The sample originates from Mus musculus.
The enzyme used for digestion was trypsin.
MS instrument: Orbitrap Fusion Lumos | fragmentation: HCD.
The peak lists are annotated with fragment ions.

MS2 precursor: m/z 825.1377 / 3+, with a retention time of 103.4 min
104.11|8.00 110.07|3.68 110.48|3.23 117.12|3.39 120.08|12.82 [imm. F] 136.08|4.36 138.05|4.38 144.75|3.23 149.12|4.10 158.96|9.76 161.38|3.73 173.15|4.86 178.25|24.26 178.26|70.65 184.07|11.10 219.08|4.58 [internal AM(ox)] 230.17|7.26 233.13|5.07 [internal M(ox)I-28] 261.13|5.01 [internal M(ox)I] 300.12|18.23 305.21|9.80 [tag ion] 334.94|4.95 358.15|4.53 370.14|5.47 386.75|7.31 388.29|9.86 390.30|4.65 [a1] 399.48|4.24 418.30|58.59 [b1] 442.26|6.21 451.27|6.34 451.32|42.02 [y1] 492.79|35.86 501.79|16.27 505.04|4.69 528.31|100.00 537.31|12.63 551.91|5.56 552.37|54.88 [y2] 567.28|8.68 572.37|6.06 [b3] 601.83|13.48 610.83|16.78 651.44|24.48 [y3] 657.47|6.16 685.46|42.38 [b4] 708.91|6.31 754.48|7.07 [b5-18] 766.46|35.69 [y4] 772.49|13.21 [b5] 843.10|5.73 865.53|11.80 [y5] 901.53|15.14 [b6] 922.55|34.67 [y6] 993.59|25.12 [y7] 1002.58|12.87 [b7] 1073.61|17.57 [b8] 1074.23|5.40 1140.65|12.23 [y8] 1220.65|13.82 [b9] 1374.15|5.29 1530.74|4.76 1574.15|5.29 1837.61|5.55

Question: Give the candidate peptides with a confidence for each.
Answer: (tmtpro)-LPGISETAM(ox)IFAGVDVTK(tmtpro) - near certain

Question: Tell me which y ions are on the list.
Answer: y1, y2, y3, y4, y5, y6, y7 and y8.

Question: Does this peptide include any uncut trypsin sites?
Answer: No site was missed.

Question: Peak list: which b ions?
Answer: b1, b3, b4, b5, b6, b7, b8 and b9.

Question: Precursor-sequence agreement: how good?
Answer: The deviation from the calculated m/z of 825.1338 is +4.8 ppm.